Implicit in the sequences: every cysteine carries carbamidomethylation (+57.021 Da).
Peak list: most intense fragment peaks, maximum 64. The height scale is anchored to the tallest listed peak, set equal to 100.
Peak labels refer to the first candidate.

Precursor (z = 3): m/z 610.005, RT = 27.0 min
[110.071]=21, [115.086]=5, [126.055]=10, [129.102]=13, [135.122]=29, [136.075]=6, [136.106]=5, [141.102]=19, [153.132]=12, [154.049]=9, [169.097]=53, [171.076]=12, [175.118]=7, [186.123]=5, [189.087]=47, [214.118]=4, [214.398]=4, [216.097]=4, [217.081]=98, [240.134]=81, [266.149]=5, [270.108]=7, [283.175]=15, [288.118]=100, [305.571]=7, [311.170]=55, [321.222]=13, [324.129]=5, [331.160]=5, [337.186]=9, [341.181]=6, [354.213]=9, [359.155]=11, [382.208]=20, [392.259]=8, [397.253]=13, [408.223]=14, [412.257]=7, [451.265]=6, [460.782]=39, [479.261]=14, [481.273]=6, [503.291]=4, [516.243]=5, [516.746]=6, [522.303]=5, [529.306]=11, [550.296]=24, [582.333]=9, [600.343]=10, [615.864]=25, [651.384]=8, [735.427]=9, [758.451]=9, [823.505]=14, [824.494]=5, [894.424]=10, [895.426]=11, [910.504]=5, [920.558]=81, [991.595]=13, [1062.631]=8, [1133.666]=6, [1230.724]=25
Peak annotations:
153.132  y1
321.222  y3
392.259  y4
823.505  y8
412.257  y8++
920.558  y9
460.782  y9++
991.595  y10
1062.631  y11
1133.666  y12
1230.724  y13
615.864  y13++
651.384  y14++
735.427  y16++
217.081  b2
288.118  b3
359.155  b4
135.122  y1-H2O
136.106  y1-NH3
270.108  b3-H2O
189.087  a2
331.160  a4
141.102  AP-CO internal
169.097  AP internal
214.118  AAA internal
240.134  AAP internal
266.149  APP internal
311.170  AAPA internal
337.186  PAAP internal
408.223  PAAPA internal
479.261  PAAPAA internal
503.291  PAEK[Label:13C(6)]A internal
529.306  PPAEK[Label:13C(6)] internal
600.343  PPAEK[Label:13C(6)]A internal
Candidate: SEAAPAAPAAAPPAEK[Label:13C(6)]APAK[Label:13C(6)] (99%)
Modifications: a heavy SILAC label on K16 and a heavy SILAC label on K20; Calculated mass: 1826.9929 Da; Source protein: Histone H1.2 (H1-2, P15864); Location: 2-21; Neutral mass: 1826.993 Da; Order not shown by the fragments: S1-E2, P5-A6, P13-K16, P18-A19

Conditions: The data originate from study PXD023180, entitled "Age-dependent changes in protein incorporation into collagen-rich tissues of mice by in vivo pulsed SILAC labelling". The specimen is from Mus musculus. Cleavage enzyme: trypsin. Fragmented using HCD.